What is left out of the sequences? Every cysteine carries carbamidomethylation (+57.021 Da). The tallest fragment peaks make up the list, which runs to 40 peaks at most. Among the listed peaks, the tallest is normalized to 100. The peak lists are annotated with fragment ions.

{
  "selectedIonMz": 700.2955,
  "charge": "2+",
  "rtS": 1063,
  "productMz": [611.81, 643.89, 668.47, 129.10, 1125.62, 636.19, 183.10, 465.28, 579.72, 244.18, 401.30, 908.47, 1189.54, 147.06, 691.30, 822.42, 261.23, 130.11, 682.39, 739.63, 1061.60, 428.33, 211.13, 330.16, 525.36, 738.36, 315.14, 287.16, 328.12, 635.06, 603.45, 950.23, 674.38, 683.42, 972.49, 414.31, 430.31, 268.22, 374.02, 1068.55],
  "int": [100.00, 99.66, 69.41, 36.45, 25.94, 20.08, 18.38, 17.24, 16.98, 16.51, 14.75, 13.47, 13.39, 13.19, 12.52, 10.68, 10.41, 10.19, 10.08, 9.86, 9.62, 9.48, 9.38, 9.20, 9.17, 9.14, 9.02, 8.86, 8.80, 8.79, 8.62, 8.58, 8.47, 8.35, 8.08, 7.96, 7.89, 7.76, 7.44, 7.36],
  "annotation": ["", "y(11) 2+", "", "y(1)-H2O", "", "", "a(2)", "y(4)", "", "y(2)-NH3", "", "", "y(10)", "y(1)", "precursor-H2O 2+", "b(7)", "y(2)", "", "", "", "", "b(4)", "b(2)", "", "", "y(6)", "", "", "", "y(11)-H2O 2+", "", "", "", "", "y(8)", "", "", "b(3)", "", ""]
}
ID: LPGCSM(ox)CLGM(ox)NK, 99%
PTMs: oxidation on M6 and oxidation on M10 | Theoretical neutral mass: 1398.5764 Da | Precursor mass error: +0.0 ppm | Share of listed intensity explained: 42% | Bonds covered: 9 of 11 | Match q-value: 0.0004

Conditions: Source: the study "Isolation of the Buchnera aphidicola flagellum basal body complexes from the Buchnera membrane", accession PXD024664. The sample was prepared from Buchnera aphidicola str. APS (Acyrthosiphon pisum). Sample conditions: strain: APS (symbiont of Acyrthosiphon pisum); material: Buchnera cells isolated from pea aphids; host: Acyrthosiphon pisum line LSR1, 4th instar. The peptides come from proteins digested with trypsin. Measured on Orbitrap Fusion. Fragment masses are of low resolution, good to about 0.5 m/z.